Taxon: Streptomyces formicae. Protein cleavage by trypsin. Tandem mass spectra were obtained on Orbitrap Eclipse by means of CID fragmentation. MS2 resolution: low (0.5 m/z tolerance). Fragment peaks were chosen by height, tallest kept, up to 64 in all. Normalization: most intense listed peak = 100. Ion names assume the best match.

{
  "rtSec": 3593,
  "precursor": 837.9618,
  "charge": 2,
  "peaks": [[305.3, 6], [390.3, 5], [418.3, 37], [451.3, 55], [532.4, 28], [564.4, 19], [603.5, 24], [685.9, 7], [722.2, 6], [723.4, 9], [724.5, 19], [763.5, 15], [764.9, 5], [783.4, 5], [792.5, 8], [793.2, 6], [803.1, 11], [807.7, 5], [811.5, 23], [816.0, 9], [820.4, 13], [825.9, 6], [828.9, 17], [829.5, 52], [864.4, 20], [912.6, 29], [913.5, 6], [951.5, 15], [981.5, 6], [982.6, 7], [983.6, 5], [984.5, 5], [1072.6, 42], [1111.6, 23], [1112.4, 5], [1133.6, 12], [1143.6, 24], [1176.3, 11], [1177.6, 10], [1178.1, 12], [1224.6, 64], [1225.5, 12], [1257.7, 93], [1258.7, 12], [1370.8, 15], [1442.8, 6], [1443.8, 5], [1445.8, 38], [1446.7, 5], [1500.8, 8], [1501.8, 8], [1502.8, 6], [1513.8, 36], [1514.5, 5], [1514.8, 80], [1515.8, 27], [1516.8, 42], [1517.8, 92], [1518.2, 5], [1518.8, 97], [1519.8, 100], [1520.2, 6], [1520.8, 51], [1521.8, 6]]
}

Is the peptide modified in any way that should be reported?
Yes, as follows: a TMTpro tag on the N-terminus, carbamidomethylation on C4, carbamidomethylation on C7 and a TMTpro tag on K9.

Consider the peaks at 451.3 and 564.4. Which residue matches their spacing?
Gap: 113.1 | Match: leucine or isoleucine (L/I) | Residue mass: 113.1

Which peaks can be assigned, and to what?
1257.7	y8
1224.6	b8
451.3	y1
829.5	precursor-H2O^2
1072.6	y6
418.3	b1
912.6	y5
532.4	b2
603.5	b3
1143.6	y7
1111.6	b7
811.5	y4
864.4	b5
564.4	y2
724.5	y3
951.5	b6
763.5	b4
1225.5	b8 13C
1258.7	y8 13C
913.5	y5 13C
1112.4	b7 13C
390.3	a1

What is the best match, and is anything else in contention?
(tmtpro)-LNAC(cam)TSC(cam)IK(tmtpro) (very high, 99%)

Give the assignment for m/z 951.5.
You are looking at b6 at m/z 951.5, which corresponds to the first 6 residues (LNACTS), charge 1+.